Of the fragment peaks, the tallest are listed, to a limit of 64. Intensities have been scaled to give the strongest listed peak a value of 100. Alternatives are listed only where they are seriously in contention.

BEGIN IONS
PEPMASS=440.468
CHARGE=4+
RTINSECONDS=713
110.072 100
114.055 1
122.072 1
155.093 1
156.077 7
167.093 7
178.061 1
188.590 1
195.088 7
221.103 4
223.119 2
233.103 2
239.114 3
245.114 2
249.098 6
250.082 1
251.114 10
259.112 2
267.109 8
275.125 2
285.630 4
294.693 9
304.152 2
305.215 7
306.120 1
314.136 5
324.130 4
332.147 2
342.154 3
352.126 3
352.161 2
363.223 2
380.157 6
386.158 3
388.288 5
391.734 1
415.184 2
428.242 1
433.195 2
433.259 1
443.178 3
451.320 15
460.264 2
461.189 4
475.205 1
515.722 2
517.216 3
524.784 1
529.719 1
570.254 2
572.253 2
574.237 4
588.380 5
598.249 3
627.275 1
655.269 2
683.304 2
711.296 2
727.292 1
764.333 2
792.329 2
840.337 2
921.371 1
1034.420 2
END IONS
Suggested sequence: [+42.0106]-AHEHGHEHGHHK[+304.2071] - 99%
Modified residues: acetylation on the N-terminus and a TMTpro tag on K12; Matched intensity: 76%; From protein: NADH dehydrogenase [ubiquinone] 1 beta subcomplex subunit 3 (NDUFB3, O43676); Protein positions: 2-13; Organism: Homo sapiens; Measured neutral mass: 1757.843 Da; Residues whose order the peaks leave open: none
Fragment annotation: 451.320 y1; 588.380 y2; 294.693 y2++; 363.223 y3++; 391.734 y4++; 460.264 y5++; 524.784 y6++; 114.055 b1; 251.114 b2; 380.157 b3; 517.216 b4; 259.112 b4++; 574.237 b5; 711.296 b6; 840.337 b7; 1034.420 b9; 233.103 b2-H2O; 223.119 a2; 352.161 a3; 683.304 a6; 167.093 internal HG-CO; 195.088 internal HG; 239.114 internal HE-CO; 249.098 internal HE-H2O; 267.109 internal HE; 275.125 internal HH; 306.120 internal EHG-H2O; 324.130 internal EHG; 332.147 internal HGH; 461.189 internal HEHG; 110.072 Imm-H; 305.215 cleaved tag

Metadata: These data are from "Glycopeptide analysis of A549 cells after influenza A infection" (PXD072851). Host proteins cross-linked to influenza A haemagglutinin were knocked down by siRNA in A549 cells, and the effect on the host proteome and on haemagglutinin glycosylation after infection was measured. Full proteome and glycopeptide-enriched samples were TMT-labelled, pooled and pre-fractionated before LC-MS/MS; these runs are full-proteome fractions of one TMT set. Recorded for this sample: organism: Homo sapiens; influenza A virus; strain: A549; material: cells; fraction: F13. Peptides were produced with trypsin as the protease. Spectra were acquired by HCD fragmentation.